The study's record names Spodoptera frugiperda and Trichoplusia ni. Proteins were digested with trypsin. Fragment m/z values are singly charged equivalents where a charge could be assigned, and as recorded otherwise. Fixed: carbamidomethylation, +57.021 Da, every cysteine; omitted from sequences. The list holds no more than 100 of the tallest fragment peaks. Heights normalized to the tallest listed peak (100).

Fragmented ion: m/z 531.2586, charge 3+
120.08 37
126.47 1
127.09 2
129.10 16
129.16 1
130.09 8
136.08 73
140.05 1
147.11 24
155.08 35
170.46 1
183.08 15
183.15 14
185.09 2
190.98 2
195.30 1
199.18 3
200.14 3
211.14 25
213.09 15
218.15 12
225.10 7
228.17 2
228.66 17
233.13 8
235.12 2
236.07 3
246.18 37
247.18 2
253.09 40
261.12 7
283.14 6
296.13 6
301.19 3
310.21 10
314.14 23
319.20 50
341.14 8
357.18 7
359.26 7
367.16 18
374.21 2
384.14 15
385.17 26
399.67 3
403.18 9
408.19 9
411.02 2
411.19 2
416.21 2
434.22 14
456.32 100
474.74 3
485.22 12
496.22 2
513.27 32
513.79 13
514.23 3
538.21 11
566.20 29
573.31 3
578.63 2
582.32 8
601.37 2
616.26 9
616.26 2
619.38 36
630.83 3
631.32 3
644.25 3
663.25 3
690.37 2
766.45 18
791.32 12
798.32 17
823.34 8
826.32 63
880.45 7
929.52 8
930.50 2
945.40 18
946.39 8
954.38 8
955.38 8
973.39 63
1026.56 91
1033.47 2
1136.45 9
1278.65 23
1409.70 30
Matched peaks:
147.11 → y1
246.18 → y2
359.26 → y3
456.32 → y4
228.66 → y4++
619.38 → y5
766.45 → y6
929.52 → y7
1026.56 → y8
513.79 → y8++
582.32 → y9++
1278.65 → y10
1409.70 → y11
183.08 → b2
566.20 → b5
663.25 → b6
826.32 → b7
973.39 → b8
1136.45 → b9
129.10 → y1-H2O
130.09 → y1-NH3
228.17 → y2-H2O
630.83 → y10-H2O++
631.32 → y10-NH3++
955.38 → b8-H2O
155.08 → a2
538.21 → a5
798.32 → a7
183.15 → PI-CO internal
211.14 → PI internal
225.10 → DH-CO internal
233.13 → PY-CO internal
235.12 → HP internal
253.09 → DH internal
261.12 → PY internal
310.21 → PIV internal
374.21 → YPI internal
384.14 → MDH internal
408.19 → PYF internal
120.08 → immonium F
136.08 → immonium Y
Proposed peptide: [Glu->pyro-Glu]-EAMDHPYFYPIVK
Chance of being right: 0.70
Alternatives: something unlisted, 0.30
Observed mass: 1590.754 Da